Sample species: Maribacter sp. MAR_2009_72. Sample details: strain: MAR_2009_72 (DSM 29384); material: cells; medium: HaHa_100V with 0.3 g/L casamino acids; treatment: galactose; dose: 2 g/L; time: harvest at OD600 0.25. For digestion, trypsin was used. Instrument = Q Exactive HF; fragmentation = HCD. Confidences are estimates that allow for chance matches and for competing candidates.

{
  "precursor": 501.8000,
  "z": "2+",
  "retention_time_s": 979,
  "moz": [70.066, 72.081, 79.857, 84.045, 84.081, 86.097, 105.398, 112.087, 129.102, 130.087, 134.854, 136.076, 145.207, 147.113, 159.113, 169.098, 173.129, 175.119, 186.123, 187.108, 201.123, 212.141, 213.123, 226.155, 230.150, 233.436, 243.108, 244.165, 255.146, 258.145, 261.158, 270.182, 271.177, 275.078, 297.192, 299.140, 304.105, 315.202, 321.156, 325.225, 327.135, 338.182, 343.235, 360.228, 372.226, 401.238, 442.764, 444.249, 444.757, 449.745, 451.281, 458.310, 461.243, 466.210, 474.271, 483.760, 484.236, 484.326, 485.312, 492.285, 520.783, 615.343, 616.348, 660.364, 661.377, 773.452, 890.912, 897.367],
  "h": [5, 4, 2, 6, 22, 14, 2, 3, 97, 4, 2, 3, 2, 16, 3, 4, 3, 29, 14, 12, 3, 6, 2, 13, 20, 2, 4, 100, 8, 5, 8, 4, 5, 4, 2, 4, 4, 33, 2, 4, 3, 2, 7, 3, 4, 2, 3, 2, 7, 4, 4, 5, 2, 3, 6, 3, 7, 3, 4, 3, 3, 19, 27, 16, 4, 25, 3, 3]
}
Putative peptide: TKLSVNVNK
Confidence in the match: 99%
Error: -1.5 ppm
Matched intensity: 40%
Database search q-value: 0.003
Order not fixed by the main ion series: S4-V5
Identified fragments: y1+ at 147.11; y2+ at 261.16; y3+ at 360.23; y4+ at 474.27; y6+ at 660.36; y7+ at 773.45; y8++ at 451.28; b2+ at 230.15; b3+ at 343.24; y1-H2O+ at 129.10; y1-NH3+ at 130.09; y8-NH3++ at 442.76; b2-H2O+ at 212.14; b2-NH3+ at 213.12; b3-H2O+ at 325.23; imm(V) at 72.08; imm(K-NH3) at 84.08; imm(L/I) at 86.10